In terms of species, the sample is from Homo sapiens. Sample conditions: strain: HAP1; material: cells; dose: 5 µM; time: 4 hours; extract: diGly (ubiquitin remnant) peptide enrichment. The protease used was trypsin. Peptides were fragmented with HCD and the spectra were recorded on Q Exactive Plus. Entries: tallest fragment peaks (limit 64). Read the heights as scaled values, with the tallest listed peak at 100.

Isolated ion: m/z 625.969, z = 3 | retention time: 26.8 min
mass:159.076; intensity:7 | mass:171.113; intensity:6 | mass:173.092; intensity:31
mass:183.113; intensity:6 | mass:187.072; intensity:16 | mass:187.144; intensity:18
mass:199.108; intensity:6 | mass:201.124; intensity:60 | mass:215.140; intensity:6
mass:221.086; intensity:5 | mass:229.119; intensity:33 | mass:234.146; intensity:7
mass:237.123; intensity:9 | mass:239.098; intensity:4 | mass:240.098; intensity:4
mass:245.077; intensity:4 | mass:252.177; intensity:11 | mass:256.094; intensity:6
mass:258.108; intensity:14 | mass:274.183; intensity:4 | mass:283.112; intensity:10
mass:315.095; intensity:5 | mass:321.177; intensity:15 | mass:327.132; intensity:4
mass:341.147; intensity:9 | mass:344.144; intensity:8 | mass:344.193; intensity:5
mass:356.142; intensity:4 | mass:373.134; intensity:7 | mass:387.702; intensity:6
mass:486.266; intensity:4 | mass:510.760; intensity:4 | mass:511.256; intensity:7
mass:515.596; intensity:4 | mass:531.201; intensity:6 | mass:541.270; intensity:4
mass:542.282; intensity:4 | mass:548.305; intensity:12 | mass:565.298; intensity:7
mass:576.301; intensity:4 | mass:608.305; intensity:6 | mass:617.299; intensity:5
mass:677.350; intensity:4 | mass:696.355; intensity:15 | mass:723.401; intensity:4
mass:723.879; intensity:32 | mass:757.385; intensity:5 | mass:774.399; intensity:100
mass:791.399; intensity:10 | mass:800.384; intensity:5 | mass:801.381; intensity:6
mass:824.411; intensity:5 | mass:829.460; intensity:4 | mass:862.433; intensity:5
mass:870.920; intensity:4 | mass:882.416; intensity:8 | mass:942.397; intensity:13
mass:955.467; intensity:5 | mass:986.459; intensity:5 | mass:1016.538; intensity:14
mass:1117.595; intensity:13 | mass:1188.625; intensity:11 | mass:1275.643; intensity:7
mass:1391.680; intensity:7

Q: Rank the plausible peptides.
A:
1. VEDAADSATK[GG]PENLSSK, 0.99

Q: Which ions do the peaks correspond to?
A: 234.15 [y2], 321.18 [y3], 548.31 [y5], 677.35 [y6], 774.40 [y7], 387.70 [y7^2+], 1016.54 [y8], 1117.60 [y9], 1188.63 [y10], 1275.64 [y11], 229.12 [b2], 344.14 [b3], 757.39 [y7-NH3], 201.12 [a2], 159.08 [int. SA], 173.09 [int. AT], 187.07 [int. DA], 245.08 [int. ED], 258.11 [int. DAA], 341.15 [int. PEN], 344.19 [int. TK[GG]], 373.13 [int. DAAD]

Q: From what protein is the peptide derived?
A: Proliferation marker protein Ki-67 (MKI67, P46013), residues 405 to 421.

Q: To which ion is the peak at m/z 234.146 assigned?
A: The signal at m/z 234.146 is annotated y2: the last 2 residues (SK), charge 1+.

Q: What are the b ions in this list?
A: b2 and b3.

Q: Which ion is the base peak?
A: That's y7 at m/z 774.399, in other words the last 7 residues (PENLSSK), charge 1+.